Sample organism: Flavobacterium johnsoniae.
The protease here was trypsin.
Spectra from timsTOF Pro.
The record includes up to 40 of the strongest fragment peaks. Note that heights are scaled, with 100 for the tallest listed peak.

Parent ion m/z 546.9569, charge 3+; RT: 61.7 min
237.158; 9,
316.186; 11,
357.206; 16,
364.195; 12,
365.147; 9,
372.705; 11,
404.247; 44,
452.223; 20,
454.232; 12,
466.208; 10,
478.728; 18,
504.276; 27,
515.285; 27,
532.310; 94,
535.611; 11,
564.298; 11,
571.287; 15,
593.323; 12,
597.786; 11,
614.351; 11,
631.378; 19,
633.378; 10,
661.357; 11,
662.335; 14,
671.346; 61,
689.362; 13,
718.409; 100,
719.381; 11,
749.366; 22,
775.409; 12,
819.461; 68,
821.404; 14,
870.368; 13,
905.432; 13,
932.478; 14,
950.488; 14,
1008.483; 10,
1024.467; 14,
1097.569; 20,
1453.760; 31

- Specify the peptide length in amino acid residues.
  The peptide has 15 residues.

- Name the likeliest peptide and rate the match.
  ANLDKFMTSVQGSIK
How sure: 0.99
Also possible: none

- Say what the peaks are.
  y4 (404.247) | y5 +Q (532.310) | y6 +V (631.378) | y7 +S (718.409) | y8 +T (819.461) | y9 +M (950.488) | y10 +F (1097.569) | y13 +LDK (1453.760) | b6 (689.362) | b9 +MTS (1008.483) | y5-NH3 (515.285) | y6-NH3 (614.351) | y9-H2O (932.478) | y12-NH3 2+ (662.335) | y14-H2O 2+ (775.409) | b6-H2O (671.346) | b8-H2O 2+ (452.223)

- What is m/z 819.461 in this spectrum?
  The ion at m/z 819.461 is y8, corresponding to the last 8 residues (TSVQGSIK), charge 1+.

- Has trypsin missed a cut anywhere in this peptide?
  1 found, after K5.

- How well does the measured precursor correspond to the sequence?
  The m/z calculates to 546.9555, so the error is +2.5 ppm.